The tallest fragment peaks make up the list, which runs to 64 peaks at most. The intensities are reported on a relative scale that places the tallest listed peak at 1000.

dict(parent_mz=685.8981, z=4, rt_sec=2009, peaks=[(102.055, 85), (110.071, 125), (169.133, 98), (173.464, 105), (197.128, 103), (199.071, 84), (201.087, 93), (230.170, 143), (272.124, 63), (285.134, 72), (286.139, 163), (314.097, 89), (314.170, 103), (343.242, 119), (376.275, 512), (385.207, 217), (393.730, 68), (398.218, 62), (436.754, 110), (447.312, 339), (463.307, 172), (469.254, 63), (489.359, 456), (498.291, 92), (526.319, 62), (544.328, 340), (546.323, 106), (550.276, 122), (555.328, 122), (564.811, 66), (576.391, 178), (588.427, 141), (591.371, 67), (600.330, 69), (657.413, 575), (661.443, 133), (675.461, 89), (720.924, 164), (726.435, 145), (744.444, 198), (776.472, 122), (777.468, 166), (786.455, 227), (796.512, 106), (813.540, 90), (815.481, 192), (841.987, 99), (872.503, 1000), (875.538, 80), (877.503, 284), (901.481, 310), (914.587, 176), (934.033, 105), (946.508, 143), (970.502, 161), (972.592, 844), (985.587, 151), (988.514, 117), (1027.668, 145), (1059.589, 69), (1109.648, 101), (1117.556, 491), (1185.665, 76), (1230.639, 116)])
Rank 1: [TMT6plex]-VGGTIEDSELVDGLVLTQPVIK[TMT6plex]
Match confidence: very high
Monoisotopic mass: 2739.5676 Da
Mass error: -1.6 ppm
Explained intensity: 42%
Protein match: T-complex protein 1 subunit delta (CTHT_0054460, G0SBR0)
Location: 230-251
Annotated peaks: 376.275: y1 +K[TMT6plex], 489.359: y2 +I, 588.427: y3 +V, 343.242: y4++ +P, 813.540: y5 +Q, 914.587: y6 +T, 1027.668: y7 +L, 544.328: b4, 657.413: b5 +I, 786.455: b6 +E, 901.481: b7 +D, 988.514: b8 +S, 1117.556: b9 +E, 1230.639: b10 +L, 796.512: y5-NH3, 526.319: b4-H2O, 970.502: b8-H2O, 272.124: int. VDG, 286.139: int. DGL, 385.207: int. LVDG, 102.055: imm. E, 230.170: whole tag

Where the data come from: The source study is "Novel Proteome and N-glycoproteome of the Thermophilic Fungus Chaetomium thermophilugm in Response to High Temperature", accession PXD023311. In terms of species, the sample is from Thermochaetoides thermophila. Sample conditions: strain: CGMCC 3.17990; material: mycelium; medium: CCM medium; time: 3 days growth; temperature: 30, 50 and 55 °C mixed in one TMT set; fraction: 17. Digestion of the proteins employed trypsin. The peptide ions were fragmented by HCD; the mass spectrometer was Q Exactive Plus.